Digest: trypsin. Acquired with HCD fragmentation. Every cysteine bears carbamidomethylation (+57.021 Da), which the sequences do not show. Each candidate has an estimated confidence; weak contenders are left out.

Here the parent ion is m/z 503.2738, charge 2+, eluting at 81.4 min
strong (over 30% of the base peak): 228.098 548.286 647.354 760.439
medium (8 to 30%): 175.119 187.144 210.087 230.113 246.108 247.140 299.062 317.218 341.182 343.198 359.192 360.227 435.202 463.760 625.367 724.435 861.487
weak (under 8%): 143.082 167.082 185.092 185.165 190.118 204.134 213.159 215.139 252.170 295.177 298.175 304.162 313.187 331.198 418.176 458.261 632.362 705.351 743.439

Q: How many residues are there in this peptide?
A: It has 8 residues.

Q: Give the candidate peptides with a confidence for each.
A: [Carbamyl]-TTLVIMER
P(correct): 99%

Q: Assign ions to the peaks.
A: y1 (175.119) | LV-CO internal (185.165) | TL-CO internal (187.144) | LV internal (213.159) | TL internal (215.139) | b2-H2O (228.098) | b2 (246.108) | y2 (304.162) | a3 (331.198) | b3-H2O (341.182) | b3 (359.192) | y3-NH3 (418.176) | y3 (435.202) | b4 (458.261) | y4 (548.286) | y5 (647.354) | y6 (760.439) | y7 (861.487)

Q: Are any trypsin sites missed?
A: There are none.

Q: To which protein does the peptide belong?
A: Importin subunit beta-1 (KPNB1, Q14974), residues 550 to 557.

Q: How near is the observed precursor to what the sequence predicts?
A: m/z calculated: 503.2735. Resulting error: +0.6 ppm.

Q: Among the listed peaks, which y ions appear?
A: y1, y2, y3, y4, y5, y6 and y7.